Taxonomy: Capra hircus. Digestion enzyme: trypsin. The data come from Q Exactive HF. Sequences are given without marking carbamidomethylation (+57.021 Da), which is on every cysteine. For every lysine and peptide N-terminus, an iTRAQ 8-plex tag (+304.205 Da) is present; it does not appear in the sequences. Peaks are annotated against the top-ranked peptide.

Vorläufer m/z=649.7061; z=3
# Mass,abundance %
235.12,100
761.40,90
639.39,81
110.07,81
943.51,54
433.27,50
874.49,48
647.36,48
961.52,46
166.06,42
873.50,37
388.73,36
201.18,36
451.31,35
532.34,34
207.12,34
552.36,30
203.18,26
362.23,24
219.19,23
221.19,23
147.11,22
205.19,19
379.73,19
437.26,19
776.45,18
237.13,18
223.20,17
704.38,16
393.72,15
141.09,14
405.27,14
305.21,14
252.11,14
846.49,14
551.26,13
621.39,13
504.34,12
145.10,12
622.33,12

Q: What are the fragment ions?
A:
mz,ion
451.31,y1
552.36,y2
639.39,y3
776.45,y4
388.73,y4^2+
873.50,y5
437.26,y5^2+
362.23,b1
433.27,b2
532.34,b3
647.36,b4
704.38,b5
761.40,b6
874.49,b7
961.52,b8
621.39,y3-H2O
379.73,y4-H2O^2+
943.51,b8-H2O
405.27,a2
504.34,a3
846.49,a7
207.12,int(PH-CO)
235.12,int(PH)
110.07,H immonium

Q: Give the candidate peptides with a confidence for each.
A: GAVDGGLSIPHSTK
How sure: 99%